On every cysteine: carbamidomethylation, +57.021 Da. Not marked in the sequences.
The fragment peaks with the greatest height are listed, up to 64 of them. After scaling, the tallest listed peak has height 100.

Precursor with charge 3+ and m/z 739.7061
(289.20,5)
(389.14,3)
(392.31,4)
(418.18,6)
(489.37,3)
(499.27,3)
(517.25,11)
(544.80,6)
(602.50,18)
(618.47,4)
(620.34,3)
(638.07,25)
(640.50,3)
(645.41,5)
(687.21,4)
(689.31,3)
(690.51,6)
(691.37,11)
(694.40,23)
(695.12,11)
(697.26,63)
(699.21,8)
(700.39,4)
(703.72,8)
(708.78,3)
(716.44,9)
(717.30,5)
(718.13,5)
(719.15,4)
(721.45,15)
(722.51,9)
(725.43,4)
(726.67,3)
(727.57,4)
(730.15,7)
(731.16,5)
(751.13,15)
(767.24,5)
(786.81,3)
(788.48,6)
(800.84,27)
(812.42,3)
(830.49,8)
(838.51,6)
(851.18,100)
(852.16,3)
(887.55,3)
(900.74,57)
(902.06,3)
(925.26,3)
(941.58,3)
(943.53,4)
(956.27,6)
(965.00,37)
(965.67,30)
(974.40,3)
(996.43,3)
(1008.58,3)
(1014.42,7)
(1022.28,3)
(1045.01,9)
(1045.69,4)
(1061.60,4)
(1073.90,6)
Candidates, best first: {"AGCEVTVLLADLHAFLDNMK": "99%"}
Explained intensity: 66%
Bond coverage: 13 of 19
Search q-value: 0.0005
Protein match: Tyrosine--tRNA ligase, cytoplasmic (TYS1, P36421)
Protein positions: 69-88
Observed mass: 2216.096 Da
Labelled peaks: 851.18 [y15++], 697.26 [y18+++], 900.74 [y16++], 965.00 [y17++], 800.84 [y14++], 638.07 [y11++], 694.40 [y12++], 602.50 [y10++], 751.13 [y13++], 517.25 [b5], 1045.01 [y18++], 716.44 [y19+++], 830.49 [b8], 1014.42 [b10], 690.51 [b13++], 838.51 [y7], 418.18 [b4], 289.20 [b3], 943.53 [b9], 392.31 [y3], 812.42 [b8-H2O], 620.34 [y5]

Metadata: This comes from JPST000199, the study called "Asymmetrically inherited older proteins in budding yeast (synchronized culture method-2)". The analysed material came from Saccharomyces cerevisiae. Sample conditions: run type: fraction series; material: daughter cells; time: one synchronized cell cycle from virgin G1 cells; fraction: 4. Peptides were generated by digestion with trypsin. The instrument used was LTQ Orbitrap. Fragments were measured at unit resolution, so match them within 0.5 m/z.